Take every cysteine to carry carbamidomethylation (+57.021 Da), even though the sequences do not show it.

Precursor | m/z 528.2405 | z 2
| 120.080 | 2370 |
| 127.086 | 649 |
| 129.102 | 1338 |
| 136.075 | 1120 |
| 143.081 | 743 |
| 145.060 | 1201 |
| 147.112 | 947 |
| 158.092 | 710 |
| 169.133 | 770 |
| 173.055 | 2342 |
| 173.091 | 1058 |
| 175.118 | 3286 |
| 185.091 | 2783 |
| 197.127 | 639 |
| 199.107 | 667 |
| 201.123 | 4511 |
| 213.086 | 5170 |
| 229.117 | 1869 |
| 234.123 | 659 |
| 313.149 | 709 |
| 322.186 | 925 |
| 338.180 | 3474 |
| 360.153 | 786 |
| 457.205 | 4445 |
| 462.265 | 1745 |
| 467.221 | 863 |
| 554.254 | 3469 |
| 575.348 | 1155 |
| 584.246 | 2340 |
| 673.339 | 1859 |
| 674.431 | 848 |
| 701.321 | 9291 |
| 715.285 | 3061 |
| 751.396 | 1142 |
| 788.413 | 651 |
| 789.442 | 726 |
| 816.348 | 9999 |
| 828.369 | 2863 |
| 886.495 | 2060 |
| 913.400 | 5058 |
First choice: (+43.01)-VPDFSEYR
P(correct): 99%
Molecular formula: C47H66N12O16 | Calculated mass: 1054.4720 Da | Precursor neutral mass: 1054.466 Da | Order taken from the database: none
Fragment matches: imm(F) at 120.080; imm(Y) at 136.075; b1 at 143.081; y1-NH3 at 158.092; y1 at 175.118; internal-PD-CO at 185.091; internal-PD at 213.086; y2 at 338.180; internal-PDF at 360.153; y7++ at 457.205; y3 at 467.221; y4 at 554.254; y5 at 701.321; y6 at 816.348; y7 at 913.400

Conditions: Organism(s): Homo sapiens. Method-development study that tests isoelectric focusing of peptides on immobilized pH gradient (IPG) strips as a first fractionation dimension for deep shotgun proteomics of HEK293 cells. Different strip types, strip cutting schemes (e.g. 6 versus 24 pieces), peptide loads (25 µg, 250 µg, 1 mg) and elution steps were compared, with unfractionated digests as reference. Recorded for this sample: run type: fraction series; strain: HEK293; material: cells; dose: 1 mg peptide; fraction: 01. The protein sample was treated with trypsin for digestion. The method of fragmentation was HCD.